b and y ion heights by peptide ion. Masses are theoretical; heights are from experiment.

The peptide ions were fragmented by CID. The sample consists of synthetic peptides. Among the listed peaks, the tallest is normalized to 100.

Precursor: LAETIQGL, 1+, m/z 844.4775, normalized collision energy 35
713.38 (Intensität 100) (b7)
656.36 (Intensität 79) (b6)
528.30 (Intensität 55) (b5)
415.22 (Intensität 29) (b4)
430.27 (Intensität 17) (y4)
731.39 (Intensität 14) (y7)
314.17 (Intensität 10) (b3)
317.18 (Intensität 10) (y3)
660.36 (Intensität 4) (y6)

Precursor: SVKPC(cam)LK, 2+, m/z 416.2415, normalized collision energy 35
517.28 (Intensität 100) (y4)
645.38 (Intensität 72) (y5)
323.19 (Intensität 53) (y5(2+))
315.20 (Intensität 19) (b3)
187.11 (Intensität 11) (b2)
685.37 (Intensität 10) (b6)
372.73 (Intensität 5) (y6(2+))
147.11 (Intensität 3) (y1)
260.20 (Intensität 2) (y2)
572.29 (Intensität 2) (b5)

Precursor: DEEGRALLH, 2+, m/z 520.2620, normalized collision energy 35
884.45 (Intensität 100) (b8)
462.75 (Intensität 28) (y8(2+))
156.08 (Intensität 25) (y1)
771.36 (Intensität 22) (b7)
398.23 (Intensität 21) (y7(2+))
269.16 (Intensität 11) (y2)
666.40 (Intensität 10) (y6)
795.45 (Intensität 9) (y7)
333.71 (Intensität 8) (y6(2+))
245.08 (Intensität 6) (b2)
453.28 (Intensität 3) (y4)
587.24 (Intensität 3) (b5)
658.28 (Intensität 3) (b6)
382.24 (Intensität 2) (y3)

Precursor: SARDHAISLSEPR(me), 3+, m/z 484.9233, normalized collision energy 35
376.20 (Intensität 100) (b7(2+))
702.38 (Intensität 82) (y6)
319.65 (Intensität 61) (b6(2+))
286.19 (Intensität 60) (y2)
502.26 (Intensität 51) (y4)
584.29 (Intensität 47) (b11(2+))
419.71 (Intensität 46) (b8(2+))
476.25 (Intensität 32) (b9(2+))
638.30 (Intensität 23) (b6)
615.35 (Intensität 21) (y5)
519.77 (Intensität 14) (b10(2+))
567.26 (Intensität 14) (b5)
815.46 (Intensität 13) (y7)
415.23 (Intensität 9) (y3)
284.14 (Intensität 8) (b5(2+))
408.23 (Intensität 7) (y7(2+))
751.38 (Intensität 7) (b7)
443.75 (Intensität 4) (y8(2+))
569.80 (Intensität 4) (y10(2+))
189.13 (Intensität 2) (y1)
351.69 (Intensität 2) (y6(2+))
647.85 (Intensität 2) (y11(2+))
838.42 (Intensität 2) (b8)
308.18 (Intensität 1) (y5(2+))
512.28 (Intensität 1) (y9(2+))
886.50 (Intensität 1) (y8)

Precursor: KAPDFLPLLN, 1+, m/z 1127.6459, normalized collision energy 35
995.59 (Intensität 100) (b9)
672.37 (Intensität 86) (b6)
928.51 (Intensität 43) (y8)
882.51 (Intensität 29) (b8)
456.28 (Intensität 24) (y4)
999.55 (Intensität 16) (y9)
569.37 (Intensität 7) (y5)
412.22 (Intensität 5) (b4)
769.42 (Intensität 5) (b7)
559.29 (Intensität 4) (b5)
716.43 (Intensität 3) (y6)

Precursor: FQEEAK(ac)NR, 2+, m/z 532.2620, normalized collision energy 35
788.39 (Intensität 100) (y6)
276.13 (Intensität 41) (b2)
659.35 (Intensität 26) (y5)
459.27 (Intensität 14) (y3)
405.18 (Intensität 12) (b3)
289.16 (Intensität 9) (y2)
775.36 (Intensität 6) (b6)
458.73 (Intensität 5) (y7(2+))
388.18 (Intensität 3) (b6(2+))
605.26 (Intensität 3) (b5)
175.12 (Intensität 2) (y1)
445.21 (Intensität 2) (b7(2+))
889.41 (Intensität 2) (b7)
916.45 (Intensität 1) (y7)